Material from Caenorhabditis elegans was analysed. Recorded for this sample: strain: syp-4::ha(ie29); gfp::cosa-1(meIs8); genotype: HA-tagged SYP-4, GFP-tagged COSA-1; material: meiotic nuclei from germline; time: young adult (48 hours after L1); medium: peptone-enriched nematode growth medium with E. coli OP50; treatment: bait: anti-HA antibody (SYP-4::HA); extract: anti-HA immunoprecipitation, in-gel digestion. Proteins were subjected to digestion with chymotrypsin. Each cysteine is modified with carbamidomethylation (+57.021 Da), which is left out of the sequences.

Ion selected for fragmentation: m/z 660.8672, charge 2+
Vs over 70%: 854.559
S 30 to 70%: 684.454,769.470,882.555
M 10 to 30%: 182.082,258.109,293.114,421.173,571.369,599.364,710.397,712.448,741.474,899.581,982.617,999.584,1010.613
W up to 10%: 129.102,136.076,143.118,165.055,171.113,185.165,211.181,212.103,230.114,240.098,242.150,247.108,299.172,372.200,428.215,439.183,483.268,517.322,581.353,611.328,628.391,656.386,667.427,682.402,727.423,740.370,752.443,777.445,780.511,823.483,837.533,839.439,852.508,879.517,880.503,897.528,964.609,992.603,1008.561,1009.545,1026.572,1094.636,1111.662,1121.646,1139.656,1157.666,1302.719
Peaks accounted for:
182.08 → y1
439.18 → y3
372.20 → b4
599.36 → b6
712.45 → b7
769.47 → b8
882.56 → b9
1010.61 → b10
1139.66 → b11
293.11 → y2-H2O
421.17 → y3-H2O
483.27 → b5-NH3
581.35 → b6-H2O
752.44 → b8-NH3
992.60 → b10-H2O
1121.65 → b11-H2O
571.37 → a6
684.45 → a7
741.47 → a8
854.56 → a9
982.62 → a10
1111.66 → a11
299.17 → GIQ internal
428.22 → GIQE internal
136.08 → Y immonium
Proposed sequence: RAGSKVIGIQEY
Confidence: 0.99
Calculated mass: 1319.7197 Da
Precursor error: +0.1 ppm
Share of listed intensity explained: 69%
Bonds covered: 7 of 11
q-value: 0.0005
Taxon: Caenorhabditis elegans
Residues the ladder does not order: R1-S4, K5-V6